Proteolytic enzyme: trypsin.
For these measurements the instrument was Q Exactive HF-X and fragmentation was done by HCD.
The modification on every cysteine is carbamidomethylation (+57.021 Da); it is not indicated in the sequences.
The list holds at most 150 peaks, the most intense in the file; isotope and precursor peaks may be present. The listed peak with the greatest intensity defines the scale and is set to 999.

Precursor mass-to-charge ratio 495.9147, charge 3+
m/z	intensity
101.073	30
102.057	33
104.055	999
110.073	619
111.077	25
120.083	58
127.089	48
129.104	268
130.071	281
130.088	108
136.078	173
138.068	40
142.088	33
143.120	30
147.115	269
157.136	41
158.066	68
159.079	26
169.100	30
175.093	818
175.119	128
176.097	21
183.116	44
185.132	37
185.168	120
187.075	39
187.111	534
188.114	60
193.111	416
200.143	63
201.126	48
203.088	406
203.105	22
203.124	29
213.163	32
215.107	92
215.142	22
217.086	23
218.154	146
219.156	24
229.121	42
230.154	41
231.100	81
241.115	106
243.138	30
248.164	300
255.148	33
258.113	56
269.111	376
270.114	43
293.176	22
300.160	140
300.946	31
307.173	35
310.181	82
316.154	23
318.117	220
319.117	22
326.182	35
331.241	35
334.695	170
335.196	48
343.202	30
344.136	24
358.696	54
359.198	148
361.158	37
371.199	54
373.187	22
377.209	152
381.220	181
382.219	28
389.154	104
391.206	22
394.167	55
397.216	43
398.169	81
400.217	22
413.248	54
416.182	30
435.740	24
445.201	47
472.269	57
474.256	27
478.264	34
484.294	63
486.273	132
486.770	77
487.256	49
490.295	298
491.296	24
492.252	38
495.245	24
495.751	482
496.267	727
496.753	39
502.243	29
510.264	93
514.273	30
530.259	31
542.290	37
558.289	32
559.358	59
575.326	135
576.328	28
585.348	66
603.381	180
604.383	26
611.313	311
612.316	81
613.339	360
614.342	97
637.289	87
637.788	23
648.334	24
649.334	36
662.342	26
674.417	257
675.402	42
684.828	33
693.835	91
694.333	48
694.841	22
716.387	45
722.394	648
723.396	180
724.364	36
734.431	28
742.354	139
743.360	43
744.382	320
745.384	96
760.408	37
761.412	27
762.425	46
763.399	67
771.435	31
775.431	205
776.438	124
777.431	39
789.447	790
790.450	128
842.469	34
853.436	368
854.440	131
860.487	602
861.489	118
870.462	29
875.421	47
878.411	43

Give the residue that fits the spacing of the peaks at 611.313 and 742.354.
Gap: 131.041 | Match: methionine (M) | Residue mass: 131.040

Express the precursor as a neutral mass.
In daltons, 1484.722, from (m/z − 1.00728) × 3.

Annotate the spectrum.
102.057 is E immonium, 104.055 is M immonium, 129.104 is y1-H2O, 130.088 is y1-NH3, 136.078 is Y immonium, 147.115 is y1, 185.168 is a2, 200.143 is y2-H2O, 201.126 is y2-NH3, 213.163 is b2, 218.154 is y2, 219.156 is y2 13C, 307.173 is b5^2, 381.220 is y3, 394.167 is TEY internal, 484.294 is b4, 492.252 is y4-H2O, 510.264 is y4, 514.273 is IRDE internal, 585.348 is a5, 611.313 is y5, 612.316 is y5 13C, 613.339 is b5, 614.342 is b5 13C, 637.289 is y10^2, 637.788 is y10^2 13C, 684.828 is y11-H2O^2, 693.835 is y11^2, 694.333 is y11^2 13C, 716.387 is a6, 742.354 is y6, 743.360 is y6 13C, 744.382 is b6, 745.384 is b6 13C, 875.421 is b7

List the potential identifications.
1) VIRDEMMTEYAK (99%)
Probable co-eluting peptide: MADAIIETK, charge 2, m/z 496.27; its peaks: 203.088 is b2, 248.164 is y2, 318.117 is b3, 377.209 is y3, 389.154 is b4, 490.295 is y4, 502.243 is b5, 603.381 is y5, 674.417 is y6, 789.447 is y7, 860.487 is y8